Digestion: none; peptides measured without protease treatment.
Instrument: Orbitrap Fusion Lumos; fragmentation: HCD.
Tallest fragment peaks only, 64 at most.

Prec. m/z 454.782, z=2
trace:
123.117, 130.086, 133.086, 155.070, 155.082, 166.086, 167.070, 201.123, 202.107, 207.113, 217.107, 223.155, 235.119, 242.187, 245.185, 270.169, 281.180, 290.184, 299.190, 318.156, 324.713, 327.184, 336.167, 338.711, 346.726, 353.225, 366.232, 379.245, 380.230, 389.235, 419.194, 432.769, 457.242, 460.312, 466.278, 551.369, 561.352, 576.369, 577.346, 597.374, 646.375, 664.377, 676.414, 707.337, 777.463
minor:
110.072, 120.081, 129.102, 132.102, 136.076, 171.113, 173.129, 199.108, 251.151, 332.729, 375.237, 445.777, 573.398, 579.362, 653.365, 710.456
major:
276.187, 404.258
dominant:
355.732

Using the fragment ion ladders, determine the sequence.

The precursor is at m/z 454.782, its charge is 2+, and its neutral mass is 907.549 Da.

Series: y; read from: C-terminus; start: water plus a proton (19.018):
y1 132.102: +113.084 = L/I
y2 245.185: +113.083 = L/I
y4 460.312: +215.127 = possibly K + S (order not shown)
y5 573.398: +113.086 = L/I
y6 710.456: +137.058 = H
Gap between the last y ion and the whole peptide (MH+): 198.10 = possibly P + T (order not shown)

Start at 1.007 (a proton) and follow the b series from the N-terminus:
b2 199.108: +198.101 = possibly P + T (order not shown)
b3 336.167: +137.059 = H
b5 577.346: +241.179 = possibly K + L/I (order not shown)
b6 664.377: +87.031 = S
b7 777.463: +113.086 = L/I
Gap between the last b ion and the whole peptide (MH+, less water): 113.08 = L/I

Across the two ladders, b 577.346 to the complement of y 460.312: 128.09 = K

Sequence with mass gaps: <198.101>HLKSLL. L = Leu or Ile.

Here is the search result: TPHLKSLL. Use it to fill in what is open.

TP accounts for the 198.101 gap (calc. 198.100).
The whole peptide comes to 907.549 Da, against 907.549 measured.

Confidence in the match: confident, 99%
Peak labels:
ion	m/z
imm H	110.072
y1	132.102
a2	171.113
internal SL-CO	173.129
b2	199.108
internal SL	201.123
internal HL-CO	223.155
internal PH	235.119
internal LK	242.187
y2	245.185
internal HL	251.151
b3-H2O	318.156
b3	336.167
y6-H2O^2	346.726
y6^2	355.732
internal HLK	379.245
b7-H2O^2	380.230
b7^2	389.235
y7^2	404.258
prec-H2O^2	445.777
y4	460.312
internal HLKS	466.278
y5	573.398
b5	577.346
b6	664.377
internal PHLKSL	676.414
y6	710.456
b7	777.463